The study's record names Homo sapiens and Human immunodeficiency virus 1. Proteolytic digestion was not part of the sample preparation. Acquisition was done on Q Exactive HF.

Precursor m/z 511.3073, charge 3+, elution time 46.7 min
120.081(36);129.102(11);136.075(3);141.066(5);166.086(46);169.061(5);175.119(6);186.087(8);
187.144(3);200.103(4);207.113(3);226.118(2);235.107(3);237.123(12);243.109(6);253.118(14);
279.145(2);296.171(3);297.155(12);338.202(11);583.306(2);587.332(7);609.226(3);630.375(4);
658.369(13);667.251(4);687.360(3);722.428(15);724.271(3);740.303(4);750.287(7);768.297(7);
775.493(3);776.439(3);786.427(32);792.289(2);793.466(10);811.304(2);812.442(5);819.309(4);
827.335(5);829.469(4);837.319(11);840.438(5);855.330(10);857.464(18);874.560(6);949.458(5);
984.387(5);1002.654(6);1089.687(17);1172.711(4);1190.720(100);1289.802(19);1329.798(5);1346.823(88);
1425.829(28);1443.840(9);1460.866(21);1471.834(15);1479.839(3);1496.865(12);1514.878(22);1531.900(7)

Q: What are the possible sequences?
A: ANGVTSKVFLAIRR
Est. probability: 0.99
Alternative assignments: n/a

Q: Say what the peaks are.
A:
175.12,y1
775.49,y6
874.56,y7
1002.65,y8
1089.69,y9
1289.80,y11
1346.82,y12
1460.87,y13
186.09,b2
243.11,b3
1329.80,y12-NH3
1443.84,y13-NH3
722.43,y13-NH3^2
169.06,b2-NH3
1531.90,parent
120.08,imm(F)